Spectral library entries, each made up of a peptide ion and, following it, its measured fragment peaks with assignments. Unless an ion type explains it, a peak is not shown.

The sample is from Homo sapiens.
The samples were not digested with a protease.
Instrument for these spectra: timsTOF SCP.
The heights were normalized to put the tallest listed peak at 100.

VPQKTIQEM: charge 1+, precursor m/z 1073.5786
354.216	19	int PQK
436.264	9	b4-17
453.277	27	b4
455.258	22	int PQKT
503.214	13	y4-17
536.330	20	b5-18
554.339	100	b5
555.335	11	b5+i
568.349	13	int PQKTI
639.419	18	a6
649.416	30	b6-18
650.399	9	b6-17
667.409	30	b6
749.385	33	y6
795.473	19	b7
859.450	9	y7-18
924.528	17	b8
1055.571	13	p-18
Probability correct: 99%

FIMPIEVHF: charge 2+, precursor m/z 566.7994
261.166	17	b2
392.204	5	b3
531.260	9	y4
741.397	100	y6
872.438	67	y7
Probability correct: 99%

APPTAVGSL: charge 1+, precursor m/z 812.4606
367.200	11	b4
369.220	5	int PTAV
420.231	12	b5-18
438.237	41	b5
466.268	7	int PPTAV
509.311	16	a6
513.263	5	int PTAVGS
519.296	6	b6-18
537.305	100	b6
566.329	6	a7
594.324	8	b7
644.361	21	y7
663.350	11	b8-18
681.359	29	b8
741.405	36	y8
794.434	25	p-18
Probability correct: 99%